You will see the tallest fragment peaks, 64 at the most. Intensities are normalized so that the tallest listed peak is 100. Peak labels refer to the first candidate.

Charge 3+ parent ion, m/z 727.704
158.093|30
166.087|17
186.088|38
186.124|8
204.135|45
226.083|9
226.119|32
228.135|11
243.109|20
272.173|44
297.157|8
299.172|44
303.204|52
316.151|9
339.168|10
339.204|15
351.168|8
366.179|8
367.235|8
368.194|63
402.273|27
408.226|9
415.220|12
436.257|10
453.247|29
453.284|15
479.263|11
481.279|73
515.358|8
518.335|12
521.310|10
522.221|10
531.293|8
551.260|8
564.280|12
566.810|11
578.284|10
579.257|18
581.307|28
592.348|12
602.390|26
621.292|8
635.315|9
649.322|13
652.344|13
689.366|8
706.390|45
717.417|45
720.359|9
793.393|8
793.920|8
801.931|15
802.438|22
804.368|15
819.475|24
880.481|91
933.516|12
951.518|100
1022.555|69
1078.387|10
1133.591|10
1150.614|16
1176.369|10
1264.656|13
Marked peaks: 158.093 a2; 186.088 b2; 186.124 y2-18; 204.135 y2; 226.119 int(PQ); 228.135 int(LN); 243.109 int(NQ); 299.172 b3; 303.204 y3; 316.151 int(DSL); 339.204 int(LPQ); 368.194 b4-98; 402.273 y4; 415.220 int(DSLV); 453.247 int(PQLN); 481.279 b5-98; 515.358 y5; 551.260 a5; 566.810 y11-18^2; 579.257 b5; 581.307 int(PQLNQ); 602.390 y6; 652.344 int(PQLNQA); 706.390 b7-98; 717.417 y7; 801.931 y15^2; 802.438 y15^2 13C; 804.368 b7; 819.475 b8-98; 880.481 y8; 933.516 b9-98; 951.518 y9; 1022.555 y10; 1133.591 y11-17; 1150.614 y11; 1264.656 y12
Sequence: NAIS[Phospho]LPQLNQAAYDSLVVGK
Match confidence: 0.99
Chemical formula: C93H154N25O33P
Monoisotopic mass: 2180.0878 Da
Backbone bonds with an ion: 15 of 19
Residues whose order the peaks leave open: N1-A2, S4-L5, P6-Q7, G19-K20

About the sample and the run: The study's record names Saccharomyces cerevisiae and Homo sapiens. Conditions of this sample: extract: phosphopeptides (Fe(III)-IMAC enrichment). The data come from Orbitrap Fusion Lumos.